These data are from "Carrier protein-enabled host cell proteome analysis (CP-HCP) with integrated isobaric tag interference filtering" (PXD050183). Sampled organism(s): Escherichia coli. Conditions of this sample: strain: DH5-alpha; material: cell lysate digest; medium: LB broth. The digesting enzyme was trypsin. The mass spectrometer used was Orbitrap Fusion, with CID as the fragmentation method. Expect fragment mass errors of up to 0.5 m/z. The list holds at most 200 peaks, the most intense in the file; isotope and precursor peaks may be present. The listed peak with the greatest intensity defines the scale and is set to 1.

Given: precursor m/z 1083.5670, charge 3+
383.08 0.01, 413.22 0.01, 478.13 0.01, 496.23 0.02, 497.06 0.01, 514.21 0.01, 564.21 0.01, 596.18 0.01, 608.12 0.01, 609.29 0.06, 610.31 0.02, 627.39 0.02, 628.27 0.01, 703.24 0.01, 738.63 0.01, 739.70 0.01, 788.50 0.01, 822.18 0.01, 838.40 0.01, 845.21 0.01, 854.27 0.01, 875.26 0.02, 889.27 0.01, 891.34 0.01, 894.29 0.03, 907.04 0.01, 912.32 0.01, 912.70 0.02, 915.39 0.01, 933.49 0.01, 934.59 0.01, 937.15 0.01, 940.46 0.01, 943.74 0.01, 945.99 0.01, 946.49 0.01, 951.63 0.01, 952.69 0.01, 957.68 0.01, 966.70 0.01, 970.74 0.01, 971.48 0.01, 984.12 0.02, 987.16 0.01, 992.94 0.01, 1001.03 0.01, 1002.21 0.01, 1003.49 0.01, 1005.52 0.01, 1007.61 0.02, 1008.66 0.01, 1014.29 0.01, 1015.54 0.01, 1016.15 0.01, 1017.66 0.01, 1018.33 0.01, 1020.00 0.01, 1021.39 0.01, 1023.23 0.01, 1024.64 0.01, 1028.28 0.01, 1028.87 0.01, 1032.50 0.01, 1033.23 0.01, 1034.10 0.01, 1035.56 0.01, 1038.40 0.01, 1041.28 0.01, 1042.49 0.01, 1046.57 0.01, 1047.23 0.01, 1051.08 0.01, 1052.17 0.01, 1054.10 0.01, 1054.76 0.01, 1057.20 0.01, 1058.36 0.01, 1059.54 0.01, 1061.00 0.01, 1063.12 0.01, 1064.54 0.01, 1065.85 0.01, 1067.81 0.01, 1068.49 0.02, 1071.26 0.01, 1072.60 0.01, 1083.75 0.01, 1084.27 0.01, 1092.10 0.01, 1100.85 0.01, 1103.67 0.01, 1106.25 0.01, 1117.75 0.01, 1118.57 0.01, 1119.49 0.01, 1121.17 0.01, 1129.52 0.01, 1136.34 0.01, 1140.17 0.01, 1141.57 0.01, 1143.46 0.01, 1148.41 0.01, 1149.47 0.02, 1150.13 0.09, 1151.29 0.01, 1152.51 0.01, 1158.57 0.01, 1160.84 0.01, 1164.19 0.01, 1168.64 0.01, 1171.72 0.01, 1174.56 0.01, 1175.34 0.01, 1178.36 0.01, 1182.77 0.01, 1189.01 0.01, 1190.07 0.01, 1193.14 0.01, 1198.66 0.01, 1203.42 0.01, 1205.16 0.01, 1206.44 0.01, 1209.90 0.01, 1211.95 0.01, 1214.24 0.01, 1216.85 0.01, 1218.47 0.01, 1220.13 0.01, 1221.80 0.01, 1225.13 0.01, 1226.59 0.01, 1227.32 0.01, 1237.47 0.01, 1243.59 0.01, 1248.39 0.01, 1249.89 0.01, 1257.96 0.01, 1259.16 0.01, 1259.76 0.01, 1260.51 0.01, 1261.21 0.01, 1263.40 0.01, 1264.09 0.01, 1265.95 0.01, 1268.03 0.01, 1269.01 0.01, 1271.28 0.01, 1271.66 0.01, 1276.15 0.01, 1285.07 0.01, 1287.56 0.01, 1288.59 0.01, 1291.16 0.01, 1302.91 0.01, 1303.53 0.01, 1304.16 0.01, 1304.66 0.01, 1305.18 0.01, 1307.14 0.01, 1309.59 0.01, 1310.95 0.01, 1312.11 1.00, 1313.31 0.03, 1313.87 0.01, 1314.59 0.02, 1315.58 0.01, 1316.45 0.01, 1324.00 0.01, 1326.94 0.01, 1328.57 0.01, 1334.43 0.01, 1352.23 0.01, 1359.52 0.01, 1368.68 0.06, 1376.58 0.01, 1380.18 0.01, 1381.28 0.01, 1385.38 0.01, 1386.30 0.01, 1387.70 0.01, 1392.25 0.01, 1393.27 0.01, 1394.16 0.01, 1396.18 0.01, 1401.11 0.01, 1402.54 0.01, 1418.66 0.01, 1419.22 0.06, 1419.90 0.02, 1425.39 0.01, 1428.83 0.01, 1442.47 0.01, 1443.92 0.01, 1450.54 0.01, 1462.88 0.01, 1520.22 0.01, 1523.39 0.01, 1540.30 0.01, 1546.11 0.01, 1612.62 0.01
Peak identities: 496.23 -> b5-H2O, 497.06 -> b5-H2O 13C, 609.29 -> b6-H2O, 610.31 -> b6-H2O 13C, 627.39 -> b6, 628.27 -> b6 13C, 894.29 -> y14²⁺, 1312.11 -> y22²⁺, 1368.68 -> y23²⁺, 1419.22 -> y24²⁺
First choice: DIALTIPNLPADEVPVGK(+229.16)DENDNVEVSR, probability 60%